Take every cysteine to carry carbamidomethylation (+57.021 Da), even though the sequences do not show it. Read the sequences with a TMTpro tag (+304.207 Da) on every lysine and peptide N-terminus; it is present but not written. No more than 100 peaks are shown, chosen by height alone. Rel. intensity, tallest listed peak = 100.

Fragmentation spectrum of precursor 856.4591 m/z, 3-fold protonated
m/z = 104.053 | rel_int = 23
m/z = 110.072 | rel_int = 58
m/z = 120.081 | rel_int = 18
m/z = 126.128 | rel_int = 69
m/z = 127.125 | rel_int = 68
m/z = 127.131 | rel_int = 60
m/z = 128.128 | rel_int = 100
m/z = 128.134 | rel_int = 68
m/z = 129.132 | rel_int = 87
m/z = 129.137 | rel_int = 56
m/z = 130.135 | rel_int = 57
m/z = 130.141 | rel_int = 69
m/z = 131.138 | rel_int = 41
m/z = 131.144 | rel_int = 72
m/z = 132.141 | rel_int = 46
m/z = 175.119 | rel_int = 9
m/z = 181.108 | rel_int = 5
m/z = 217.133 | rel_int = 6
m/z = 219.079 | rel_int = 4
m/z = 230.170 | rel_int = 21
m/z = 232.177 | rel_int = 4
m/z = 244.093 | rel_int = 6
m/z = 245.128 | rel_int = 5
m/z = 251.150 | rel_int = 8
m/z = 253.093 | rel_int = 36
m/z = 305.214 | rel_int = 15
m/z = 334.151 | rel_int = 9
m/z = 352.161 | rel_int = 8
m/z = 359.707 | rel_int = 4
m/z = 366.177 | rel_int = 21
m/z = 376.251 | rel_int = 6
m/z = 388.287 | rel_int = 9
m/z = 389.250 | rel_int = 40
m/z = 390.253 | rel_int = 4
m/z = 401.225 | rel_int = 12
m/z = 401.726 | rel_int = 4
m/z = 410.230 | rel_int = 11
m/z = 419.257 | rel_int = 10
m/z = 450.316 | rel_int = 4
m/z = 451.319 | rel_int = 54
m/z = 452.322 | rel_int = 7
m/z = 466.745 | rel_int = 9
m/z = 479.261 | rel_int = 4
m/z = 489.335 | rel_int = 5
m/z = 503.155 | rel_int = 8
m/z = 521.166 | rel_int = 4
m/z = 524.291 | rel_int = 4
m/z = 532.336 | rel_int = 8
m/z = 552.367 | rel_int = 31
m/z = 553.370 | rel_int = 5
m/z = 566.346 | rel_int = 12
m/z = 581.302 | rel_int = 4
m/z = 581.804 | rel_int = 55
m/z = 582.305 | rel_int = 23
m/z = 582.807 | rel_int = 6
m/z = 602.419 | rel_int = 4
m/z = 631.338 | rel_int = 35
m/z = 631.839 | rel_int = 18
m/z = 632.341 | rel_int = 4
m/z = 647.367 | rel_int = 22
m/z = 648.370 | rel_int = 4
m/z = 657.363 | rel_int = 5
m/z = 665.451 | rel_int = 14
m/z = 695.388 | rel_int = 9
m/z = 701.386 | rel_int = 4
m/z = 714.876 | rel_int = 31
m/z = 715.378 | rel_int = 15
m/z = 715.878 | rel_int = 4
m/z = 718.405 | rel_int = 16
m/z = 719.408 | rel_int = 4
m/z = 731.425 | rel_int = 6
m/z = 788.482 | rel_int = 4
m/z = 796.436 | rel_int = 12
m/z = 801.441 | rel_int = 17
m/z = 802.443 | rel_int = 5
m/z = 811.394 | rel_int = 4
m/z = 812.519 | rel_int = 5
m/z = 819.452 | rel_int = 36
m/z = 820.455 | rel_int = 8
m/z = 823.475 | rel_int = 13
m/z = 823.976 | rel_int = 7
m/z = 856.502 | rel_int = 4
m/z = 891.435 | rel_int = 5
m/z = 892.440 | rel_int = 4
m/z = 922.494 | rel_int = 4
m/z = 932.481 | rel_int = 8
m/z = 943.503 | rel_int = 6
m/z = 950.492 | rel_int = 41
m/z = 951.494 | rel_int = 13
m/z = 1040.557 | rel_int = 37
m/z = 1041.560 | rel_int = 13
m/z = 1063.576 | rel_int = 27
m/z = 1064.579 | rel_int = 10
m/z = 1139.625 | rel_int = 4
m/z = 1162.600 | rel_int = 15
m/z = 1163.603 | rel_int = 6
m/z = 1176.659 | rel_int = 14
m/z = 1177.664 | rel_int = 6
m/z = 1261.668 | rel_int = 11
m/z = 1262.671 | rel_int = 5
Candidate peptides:
1. NIDATMILHDVPFTEDK	99%
Modified residues: only the fixed ones
Calculated mass: 2566.3598 Da
Bond coverage: 16 of 16
Observed mass: 2566.355 Da
Order not shown by the fragments: none
Assignments: 104.053 M immonium | 110.072 H immonium | 120.081 F immonium | 126.128 tag reporter | 127.125 tag reporter | 127.131 tag reporter | 128.128 tag reporter | 128.134 tag reporter | 129.132 tag reporter | 129.137 tag reporter | 130.135 tag reporter | 130.141 tag reporter | 131.138 tag reporter | 131.144 tag reporter | 132.141 tag reporter | 217.133 internal PF-CO | 245.128 internal PF | 251.150 internal LH | 253.093 internal HD | 305.214 intact tag | 352.161 internal HDV | 366.177 internal LHD | 419.257 b1+ | 451.319 y1+ | 452.322 y1+ M+1 | 479.261 internal ILHD | 532.336 b2+ | 566.346 y2+ | 647.367 b3+ | 648.370 b3+ M+1 | 657.363 b9++ | 695.388 y3+ | 714.876 b10++ | 715.378 b10++ M+1 | 715.878 b10++ M+2 | 718.405 b4+ | 719.408 b4+ M+1 | 796.436 y4+ | 801.441 b5-H2O+ | 802.443 b5-H2O+ M+1 | 819.452 b5+ | 820.455 b5+ M+1 | 922.494 a6+ | 932.481 b6-H2O+ | 943.503 y5+ | 950.492 b6+ | 951.494 b6+ M+1 | 1040.557 y6+ | 1041.560 y6+ M+1 | 1063.576 b7+ | 1064.579 b7+ M+1 | 1139.625 y7+ | 1176.659 b8+ | 1177.664 b8+ M+1

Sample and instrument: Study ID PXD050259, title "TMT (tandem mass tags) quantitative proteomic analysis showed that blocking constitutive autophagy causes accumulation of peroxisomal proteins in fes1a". Taxon: Arabidopsis thaliana. The study asks how autophagy contributes to acquired thermotolerance in Arabidopsis lacking the HSP70 co-chaperone FES1a. atg7 and atg7 fes1a seedlings were heat-acclimated, exposed to lethal heat stress and allowed to recover for 24 h, with unstressed seedlings as controls, in three biological replicates. Proteomes were compared by TMT quantitative proteomics. Digestion: trypsin. How were the spectra acquired? On Q Exactive HF, using HCD.